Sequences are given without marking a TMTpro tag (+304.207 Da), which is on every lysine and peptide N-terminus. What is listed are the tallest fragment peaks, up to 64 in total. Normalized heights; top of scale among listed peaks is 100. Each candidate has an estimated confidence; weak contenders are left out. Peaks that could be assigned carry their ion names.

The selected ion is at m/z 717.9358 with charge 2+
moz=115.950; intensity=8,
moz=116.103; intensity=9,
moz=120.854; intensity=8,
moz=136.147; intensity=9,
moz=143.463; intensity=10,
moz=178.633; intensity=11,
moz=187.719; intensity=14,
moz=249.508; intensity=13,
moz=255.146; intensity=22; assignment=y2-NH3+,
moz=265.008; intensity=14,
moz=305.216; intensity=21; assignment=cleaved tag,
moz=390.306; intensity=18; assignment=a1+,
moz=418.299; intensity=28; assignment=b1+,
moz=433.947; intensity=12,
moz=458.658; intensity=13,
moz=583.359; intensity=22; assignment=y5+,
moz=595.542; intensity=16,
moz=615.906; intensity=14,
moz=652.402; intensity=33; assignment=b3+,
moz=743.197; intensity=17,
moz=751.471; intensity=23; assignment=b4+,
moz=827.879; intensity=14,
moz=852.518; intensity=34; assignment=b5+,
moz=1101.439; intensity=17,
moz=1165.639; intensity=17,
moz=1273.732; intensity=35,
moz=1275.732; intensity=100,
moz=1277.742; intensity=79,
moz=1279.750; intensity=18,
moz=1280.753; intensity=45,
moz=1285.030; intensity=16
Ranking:
- LAYVTPTIPR	90%
Chemical formula: C61[13C]7H112N14[15N]2O17
Calculated monoisotopic mass: 1433.8567 Da
Mass error: +0.2 ppm
Matched intensity: 28%
Order taken from the database: A2-Y3, P6-R10

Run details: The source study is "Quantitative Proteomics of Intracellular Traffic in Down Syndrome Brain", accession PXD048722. organism=Mus musculus. Sample conditions: strain: Ts65Dn x B6C3F1 offspring; material: cerebral cortex synaptic fraction; extract: Triton-insoluble synaptic fraction. Enzyme used for proteolysis: trypsin. Instrument: Orbitrap Fusion.